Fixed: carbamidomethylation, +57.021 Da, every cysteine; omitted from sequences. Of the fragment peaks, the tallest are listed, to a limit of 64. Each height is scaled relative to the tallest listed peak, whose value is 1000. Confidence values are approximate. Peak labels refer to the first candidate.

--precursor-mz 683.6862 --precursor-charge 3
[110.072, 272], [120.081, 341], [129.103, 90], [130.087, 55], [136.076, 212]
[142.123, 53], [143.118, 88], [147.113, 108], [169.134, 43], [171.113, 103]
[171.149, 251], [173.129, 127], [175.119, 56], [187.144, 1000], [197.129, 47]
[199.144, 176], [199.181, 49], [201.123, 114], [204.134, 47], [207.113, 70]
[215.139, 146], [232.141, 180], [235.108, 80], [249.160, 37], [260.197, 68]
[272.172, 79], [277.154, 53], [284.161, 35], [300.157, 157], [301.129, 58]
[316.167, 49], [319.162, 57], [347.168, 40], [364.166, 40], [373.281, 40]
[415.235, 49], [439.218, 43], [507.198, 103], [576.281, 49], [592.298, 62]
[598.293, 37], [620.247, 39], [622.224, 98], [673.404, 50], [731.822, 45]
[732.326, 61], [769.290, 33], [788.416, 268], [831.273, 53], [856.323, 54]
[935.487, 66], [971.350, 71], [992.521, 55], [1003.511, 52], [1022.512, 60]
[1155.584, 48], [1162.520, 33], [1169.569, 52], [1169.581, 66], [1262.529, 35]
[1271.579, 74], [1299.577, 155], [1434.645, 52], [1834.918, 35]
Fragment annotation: 187.144 [y3++]; 120.081 [F immonium]; 110.072 [H immonium]; 136.076 [Y immonium]; 215.139 [b2]; 173.129 [internal IS-CO]; 201.123 [internal IS]; 147.113 [y1]; 129.103 [y1-H2O]; 260.197 [y2]; 301.129 [internal HY]; 130.087 [y1-NH3]; 992.521 [y8]; 277.154 [internal YL]; 673.404 [y5]; 1155.584 [y9]; 197.129 [b2-H2O]; 373.281 [y3]; 249.160 [internal YL-CO]; 1834.918 [y15]; 284.161 [b3-H2O]
Sequence: TISLINDHYGFDHYLLK
Reliability: 99%
Modified residues: none | Chemical formula: C96H141N23O27 | Mass error: +0.0 ppm | Bond coverage: 7 of 16 | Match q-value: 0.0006 | Measured neutral mass: 2048.037 Da

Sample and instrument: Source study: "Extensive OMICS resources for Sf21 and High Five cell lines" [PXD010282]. The study covers Spodoptera frugiperda and Trichoplusia ni. Conditions of this sample: strain: Sf21; material: cells; extract: tryptic peptides, high pH reversed-phase prefractionated; method: MaxQuant Andromeda peak list, HCD FTMS. Cleaved with trypsin. Fragment m/z values are singly charged equivalents where a charge could be assigned, and as recorded otherwise.